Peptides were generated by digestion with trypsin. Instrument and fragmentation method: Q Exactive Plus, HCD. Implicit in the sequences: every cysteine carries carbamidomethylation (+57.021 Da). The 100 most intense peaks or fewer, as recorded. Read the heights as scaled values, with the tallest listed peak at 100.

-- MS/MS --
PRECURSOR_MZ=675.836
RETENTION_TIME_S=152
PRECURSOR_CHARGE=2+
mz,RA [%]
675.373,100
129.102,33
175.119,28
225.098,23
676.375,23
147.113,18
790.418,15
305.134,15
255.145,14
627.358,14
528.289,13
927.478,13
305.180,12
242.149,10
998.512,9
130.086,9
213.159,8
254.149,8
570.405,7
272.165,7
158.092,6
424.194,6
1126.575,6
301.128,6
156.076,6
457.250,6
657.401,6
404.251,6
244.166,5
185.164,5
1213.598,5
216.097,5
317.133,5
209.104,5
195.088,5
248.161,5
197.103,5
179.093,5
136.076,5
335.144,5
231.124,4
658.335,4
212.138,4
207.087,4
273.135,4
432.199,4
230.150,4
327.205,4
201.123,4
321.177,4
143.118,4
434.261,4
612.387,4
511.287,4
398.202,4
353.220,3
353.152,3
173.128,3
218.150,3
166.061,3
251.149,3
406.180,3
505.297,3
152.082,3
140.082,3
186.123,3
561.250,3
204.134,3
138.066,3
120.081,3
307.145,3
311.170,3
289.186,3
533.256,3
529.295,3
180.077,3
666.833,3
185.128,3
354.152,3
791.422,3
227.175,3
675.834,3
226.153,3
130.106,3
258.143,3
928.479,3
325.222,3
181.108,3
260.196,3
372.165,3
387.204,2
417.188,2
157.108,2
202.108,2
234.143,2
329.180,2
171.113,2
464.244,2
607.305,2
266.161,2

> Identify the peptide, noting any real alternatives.
1. HSQAHYVAGGAPR (99%)

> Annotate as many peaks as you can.
y1+ 175.119, y5+ 457.250, y6+ 528.289, y7+ 627.358, y8+ 790.418, y9+ 927.478, y9++ 464.244, y10+ 998.512, y11+ 1126.575, y12+ 1213.598, y12++ 607.305, b2+ 225.098, b3+ 353.152, b4+ 424.194, b5+ 561.250, y1-H2O+ 157.108, y1-NH3+ 158.092, y2-NH3+ 255.145, y8-NH3++ 387.204, b2-H2O+ 207.087, b3-H2O+ 335.144, b4-H2O+ 406.180, a2+ 197.103, a5+ 533.256, precursor-H2O++ 666.833, precursor++ 675.834, internal AHY 372.165, Imm-Y 136.076, y6+ isotope 529.295, y8+ isotope 791.422, y9+ isotope 928.479

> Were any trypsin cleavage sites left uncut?
Zero.

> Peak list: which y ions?
y1, y5, y6, y7, y8, y9, y10, y11 and y12.